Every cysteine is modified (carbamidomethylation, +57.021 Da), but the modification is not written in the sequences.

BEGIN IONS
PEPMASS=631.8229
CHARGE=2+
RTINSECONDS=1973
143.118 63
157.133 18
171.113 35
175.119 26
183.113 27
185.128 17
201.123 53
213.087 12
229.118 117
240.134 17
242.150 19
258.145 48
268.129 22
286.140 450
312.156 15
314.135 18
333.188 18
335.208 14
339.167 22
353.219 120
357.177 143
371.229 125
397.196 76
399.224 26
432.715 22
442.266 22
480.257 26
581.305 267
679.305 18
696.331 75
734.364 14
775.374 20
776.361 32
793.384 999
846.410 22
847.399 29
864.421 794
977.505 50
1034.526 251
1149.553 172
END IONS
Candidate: IN[Deamidated]GIAPDTFGTR
Assignment confidence: 0.99
Also possible: none
Elemental formula: C55H87N15O19
Monoisotopic mass: 1261.6303 Da
Precursor mass error: +0.8 ppm
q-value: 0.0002
Protein match: Hypothetical lipoprotein (Fjoh_4268, A5FBZ6)
Protein positions: 201-212
Protein's organism: Flavobacterium johnsoniae
Peak labels: 143.118 = int. GI-CO, 157.133 = int. IA-CO, 171.113 = int. GI, 175.119 = y1, 185.128 = int. IA, 201.123 = a2, 213.087 = int. PD, 229.118 = b2, 242.150 = int. GIA, 258.145 = a3, 268.129 = b3-H2O, 286.140 = b3, 314.135 = int. PDT, 333.188 = y3, 357.177 = int. N[Deamidated]GIA, 371.229 = a4, 397.196 = y7 2+, 399.224 = b4, 432.715 = y8 2+, 480.257 = y4, 581.305 = y5, 679.305 = y6-NH3, 696.331 = y6, 775.374 = y7-H2O, 776.361 = y7-NH3, 793.384 = y7, 846.410 = y8-H2O, 847.399 = y8-NH3, 864.421 = y8, 977.505 = y9, 1034.526 = y10, 1149.553 = y11

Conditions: The biological material was derived from Flavobacterium johnsoniae UW101. Experimental condition: strain: UW101; extract: SDS-PAGE gel bands, trypsin digest. The sample was digested using trypsin. Instrument: Orbitrap Fusion Lumos.